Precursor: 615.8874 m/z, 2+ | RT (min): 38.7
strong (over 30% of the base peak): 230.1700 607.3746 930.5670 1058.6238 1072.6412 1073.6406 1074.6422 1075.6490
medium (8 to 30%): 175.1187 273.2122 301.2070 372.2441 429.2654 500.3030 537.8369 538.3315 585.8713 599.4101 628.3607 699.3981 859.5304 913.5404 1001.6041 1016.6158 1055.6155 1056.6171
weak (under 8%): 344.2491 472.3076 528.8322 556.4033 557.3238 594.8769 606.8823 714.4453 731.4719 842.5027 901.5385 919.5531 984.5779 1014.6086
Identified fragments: 607.3746 p-17^2; 230.1700 intact tag; 930.5670 y8; 301.2070 b1; 175.1187 y1; 859.5304 y7; 372.2441 b2; 273.2122 a1; 628.3607 b6; 429.2654 b3; 699.3981 b7; 913.5404 y8-17; 500.3030 b4; 344.2491 a2; 557.3238 b5; 606.8823 p-18^2; 842.5027 y7-17; 714.4453 y5-17; 731.4719 y5; 528.8322 b8^2; 472.3076 a4
First choice: (+229.16)-AAGAGAAK(+229.16)R, confident
Mods: a TMT 6/10/11-plex tag on the N-terminus and a TMT 6/10/11-plex tag on K8
Elemental formula: C47[13C]8H97N15[15N]2O14
Calculated mass: 1229.7610 Da
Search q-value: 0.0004
Taxon: Homo sapiens

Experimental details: The study's record names Homo sapiens and Bos taurus. The sample: strain: MM.1S; material: cells. Peptides were generated by digestion with trypsin. The instrument was Orbitrap Fusion Lumos, and the fragmentation method was HCD.